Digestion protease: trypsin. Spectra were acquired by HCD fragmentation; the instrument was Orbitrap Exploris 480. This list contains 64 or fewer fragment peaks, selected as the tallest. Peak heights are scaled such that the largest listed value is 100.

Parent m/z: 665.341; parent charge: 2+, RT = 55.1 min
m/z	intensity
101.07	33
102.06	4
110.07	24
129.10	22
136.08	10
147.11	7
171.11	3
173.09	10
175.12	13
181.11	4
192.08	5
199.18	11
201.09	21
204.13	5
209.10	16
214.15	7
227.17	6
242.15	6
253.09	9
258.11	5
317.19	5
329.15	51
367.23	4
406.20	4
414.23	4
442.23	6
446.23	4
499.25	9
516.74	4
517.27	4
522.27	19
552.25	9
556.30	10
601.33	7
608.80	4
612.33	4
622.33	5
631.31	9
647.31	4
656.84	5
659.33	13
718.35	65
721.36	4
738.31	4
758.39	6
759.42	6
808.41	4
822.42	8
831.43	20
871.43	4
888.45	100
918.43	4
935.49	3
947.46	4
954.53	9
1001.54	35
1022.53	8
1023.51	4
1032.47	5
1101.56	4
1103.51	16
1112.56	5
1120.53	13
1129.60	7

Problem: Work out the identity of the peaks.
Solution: 888.45 y9, 718.35 y7, 329.15 b3, 1001.54 y10, 101.07 imm(Q), 201.09 b2, 831.43 y8, 175.12 y1, 173.09 a2, 556.30 y11-H2O++, 631.31 y6, 499.25 b5, 214.15 internal-QL-CO, 1129.60 y11, 442.23 b4, 242.15 internal-QL, 317.19 y3, 258.11 internal-EQ, 1112.56 y11-NH3, 871.43 y9-NH3, 102.06 imm(E), 446.23 y4, 414.23 a4, 612.33 b6, 171.11 internal-LG

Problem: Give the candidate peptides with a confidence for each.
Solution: AEQLGISNAEAAR - 0.99

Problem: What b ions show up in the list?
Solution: b2, b3, b4, b5 and b6.

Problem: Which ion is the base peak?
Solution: What appears at m/z 888.45 is y9, namely the last 9 residues (GISNAEAAR), charge 1+.